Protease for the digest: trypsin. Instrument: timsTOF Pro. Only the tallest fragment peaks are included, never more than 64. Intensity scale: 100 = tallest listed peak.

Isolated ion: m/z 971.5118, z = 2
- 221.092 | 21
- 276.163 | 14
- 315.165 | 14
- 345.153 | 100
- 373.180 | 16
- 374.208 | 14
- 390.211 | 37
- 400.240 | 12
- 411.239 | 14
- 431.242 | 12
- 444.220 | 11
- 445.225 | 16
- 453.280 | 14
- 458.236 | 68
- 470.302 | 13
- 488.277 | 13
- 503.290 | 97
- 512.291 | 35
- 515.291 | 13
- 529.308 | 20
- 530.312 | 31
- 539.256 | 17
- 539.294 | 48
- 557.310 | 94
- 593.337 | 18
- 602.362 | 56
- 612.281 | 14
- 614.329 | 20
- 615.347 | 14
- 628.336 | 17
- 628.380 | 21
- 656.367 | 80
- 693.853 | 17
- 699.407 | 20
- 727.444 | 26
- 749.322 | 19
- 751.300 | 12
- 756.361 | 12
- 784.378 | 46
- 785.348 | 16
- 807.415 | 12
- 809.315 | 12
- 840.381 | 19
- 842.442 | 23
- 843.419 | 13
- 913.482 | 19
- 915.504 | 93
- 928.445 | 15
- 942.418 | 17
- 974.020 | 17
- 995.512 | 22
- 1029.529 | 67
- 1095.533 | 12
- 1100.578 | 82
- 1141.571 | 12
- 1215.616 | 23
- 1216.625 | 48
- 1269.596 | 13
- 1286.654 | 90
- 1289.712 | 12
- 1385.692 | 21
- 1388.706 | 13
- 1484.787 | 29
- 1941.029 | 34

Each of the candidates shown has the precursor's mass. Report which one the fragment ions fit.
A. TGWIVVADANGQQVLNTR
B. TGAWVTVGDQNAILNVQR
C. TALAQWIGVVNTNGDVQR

Result: A, TGWIVVADANGQQVLNTR.

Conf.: 0.99
Matched peaks:
| m/z | ion |
|---|---|
| 276.16 | y2 |
| 345.15 | b3 |
| 373.18 | y3-NH3 |
| 390.21 | y3 |
| 458.24 | b4 |
| 503.29 | y4 |
| 539.29 | b5-H2O |
| 557.31 | b5 |
| 602.36 | y5 |
| 628.38 | a6 |
| 656.37 | b6 |
| 842.44 | b8 |
| 913.48 | b9 |
| 915.50 | y8 |
| 1029.53 | y9 |
| 1100.58 | y10 |
| 1215.62 | y11 |
| 1269.60 | y12-NH3 |
| 1286.65 | y12 |
| 1385.69 | y13 |
| 1484.79 | y14 |